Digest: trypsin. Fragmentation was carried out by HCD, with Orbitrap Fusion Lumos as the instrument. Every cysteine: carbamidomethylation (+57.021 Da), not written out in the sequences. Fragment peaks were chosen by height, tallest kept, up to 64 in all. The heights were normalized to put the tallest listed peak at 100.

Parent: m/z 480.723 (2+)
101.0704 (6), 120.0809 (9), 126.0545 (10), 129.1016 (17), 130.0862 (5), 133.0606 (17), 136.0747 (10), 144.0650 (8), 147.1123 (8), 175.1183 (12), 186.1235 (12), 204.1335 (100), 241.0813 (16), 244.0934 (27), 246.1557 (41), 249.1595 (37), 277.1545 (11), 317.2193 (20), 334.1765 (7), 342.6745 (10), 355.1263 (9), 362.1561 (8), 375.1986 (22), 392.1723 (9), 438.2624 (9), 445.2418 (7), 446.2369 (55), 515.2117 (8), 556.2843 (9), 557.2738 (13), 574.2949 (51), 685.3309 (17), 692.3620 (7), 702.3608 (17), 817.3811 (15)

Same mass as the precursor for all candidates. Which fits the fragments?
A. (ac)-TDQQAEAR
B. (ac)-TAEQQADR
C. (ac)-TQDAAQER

Option A, (ac)-TDQQAEAR.

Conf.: 99%
Fragment matches:
* 175.12 = y1
* 246.16 = y2
* 375.20 = y3
* 446.24 = y4
* 574.29 = y5
* 702.36 = y6
* 817.38 = y7
* 144.07 = b1
* 515.21 = b4
* 556.28 = y5-H2O
* 557.27 = y5-NH3
* 685.33 = y6-NH3
* 342.67 = y6-H2O 2+
* 241.08 = b2-H2O
* 244.09 = internal DQ
* 101.07 = immonium Q